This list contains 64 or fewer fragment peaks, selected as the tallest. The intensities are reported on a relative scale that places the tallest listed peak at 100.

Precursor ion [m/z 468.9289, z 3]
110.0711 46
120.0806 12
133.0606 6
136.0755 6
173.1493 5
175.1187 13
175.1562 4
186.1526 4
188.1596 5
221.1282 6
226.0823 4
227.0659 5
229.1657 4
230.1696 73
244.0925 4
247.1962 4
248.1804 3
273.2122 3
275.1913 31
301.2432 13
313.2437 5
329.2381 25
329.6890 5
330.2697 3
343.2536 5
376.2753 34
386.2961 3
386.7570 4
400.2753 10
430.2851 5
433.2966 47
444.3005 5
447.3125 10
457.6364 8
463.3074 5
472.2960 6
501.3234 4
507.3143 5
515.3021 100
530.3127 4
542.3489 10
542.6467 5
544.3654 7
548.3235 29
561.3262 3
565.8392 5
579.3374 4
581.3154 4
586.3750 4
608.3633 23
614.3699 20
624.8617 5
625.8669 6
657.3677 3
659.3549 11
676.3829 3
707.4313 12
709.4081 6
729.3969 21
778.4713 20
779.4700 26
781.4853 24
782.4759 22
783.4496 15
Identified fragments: 376.2753 -> y1 +K[TMT6plex], 433.2966 -> y2 +G, 548.3235 -> y3 +D, 676.3829 -> y4 +Q, 329.2381 -> b1 +[TMT6plex]-V, 400.2753 -> b2 +A, 515.3021 -> b3 +D, 614.3699 -> b4 +V, 729.3969 -> b5 +D, 530.3127 -> y3-H2O, 659.3549 -> y4-NH3, 329.6890 -> y4-H2O²⁺, 301.2432 -> a1, 586.3750 -> a4, 230.1696 -> whole tag
Candidates:
- [TMT6plex]-VADVDQDGK[TMT6plex] (0.99)
Modified residues: a TMT 6/10/11-plex tag on the N-terminus and a TMT 6/10/11-plex tag on K9
Chemical formula: C54[13C]8H103N13[15N]2O21
Matched intensity: 48%
Cleavages seen: 8 of 8
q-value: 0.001
Order not fixed by the main ion series: none

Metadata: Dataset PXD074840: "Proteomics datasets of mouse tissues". Sample species: Mus musculus. The sample: strain: C57BL/6N; sex: male and female mixed in TMT set. For digestion, trypsin was used. Spectra were recorded on Orbitrap Exploris 240 using HCD fragmentation.